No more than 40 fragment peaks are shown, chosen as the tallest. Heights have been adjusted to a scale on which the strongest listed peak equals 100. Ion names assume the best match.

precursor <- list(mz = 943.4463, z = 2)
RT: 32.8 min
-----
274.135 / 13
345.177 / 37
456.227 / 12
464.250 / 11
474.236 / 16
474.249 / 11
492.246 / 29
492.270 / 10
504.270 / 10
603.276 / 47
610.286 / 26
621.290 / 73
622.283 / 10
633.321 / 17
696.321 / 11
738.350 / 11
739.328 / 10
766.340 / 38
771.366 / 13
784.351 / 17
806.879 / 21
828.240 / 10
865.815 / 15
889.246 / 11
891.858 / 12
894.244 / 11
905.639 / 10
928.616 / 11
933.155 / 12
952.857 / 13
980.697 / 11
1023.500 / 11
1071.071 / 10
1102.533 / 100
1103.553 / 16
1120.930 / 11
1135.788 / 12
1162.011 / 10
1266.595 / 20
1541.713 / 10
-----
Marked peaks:
  633.321 y5
  1102.533 y10
  1541.713 y13 +FEY
  771.366 y13++
  806.879 y14++ +A
  345.177 b4
  492.246 b5 +F
  621.290 b6 +E
  784.351 b7 +Y
  474.236 b5-H2O
  603.276 b6-H2O
  766.340 b7-H2O
  464.250 a5
Candidate: SSVAFEYPSDAVEEVTR
P(correct): 90%
Modified residues: none
Elemental formula: C82H124N20O31
Calculated monoisotopic mass: 1884.8741 Da
Explained intensity: 57%
Bonds covered: 6 of 16
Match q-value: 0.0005
Protein: Inter alpha-trypsin inhibitor, heavy chain 4 (Itih4, A6X935)
Location: 463-479
Organism: Mus musculus
Precursor neutral mass: 1884.878 Da

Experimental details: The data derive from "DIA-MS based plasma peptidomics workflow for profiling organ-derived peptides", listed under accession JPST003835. Taxon: Mus musculus. Sample conditions: material: plasma; extract: endogenous peptide extract. Was there a digestion step? No, the peptides were measured without protease treatment. The instrument in this experiment was timsTOF HT.